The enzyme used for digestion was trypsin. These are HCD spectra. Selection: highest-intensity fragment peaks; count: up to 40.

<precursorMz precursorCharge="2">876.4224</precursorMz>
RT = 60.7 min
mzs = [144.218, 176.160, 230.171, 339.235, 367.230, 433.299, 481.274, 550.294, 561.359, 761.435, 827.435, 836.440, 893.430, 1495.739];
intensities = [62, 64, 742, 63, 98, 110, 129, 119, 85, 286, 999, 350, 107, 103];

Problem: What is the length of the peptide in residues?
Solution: Residues: 11.

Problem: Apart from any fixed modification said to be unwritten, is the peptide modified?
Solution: Yes, it is modified: a TMT 6/10/11-plex tag on the N-terminus, phosphorylation on S3 and a TMT 6/10/11-plex tag on K11.

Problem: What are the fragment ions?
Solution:
  433.299 y2+ +GK(tmt)
  561.359 y3+ +Q
  761.435 y5+ +AE
  367.230 b1+ +(tmt)-H
  481.274 b2+ +N
  550.294 b3-H3PO4+
  893.430 b6-H3PO4+
  339.235 a1+
  827.435 p-H3PO4++
  230.171 cleaved tag

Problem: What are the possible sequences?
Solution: (tmt)-HNS(ph)VEDAEQGK(tmt)
Conf.: 0.99
Not ruled out: none close

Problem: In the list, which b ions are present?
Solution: b1 and b2.

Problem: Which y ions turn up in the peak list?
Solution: y2, y3 and y5.

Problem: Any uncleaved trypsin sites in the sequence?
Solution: None were missed.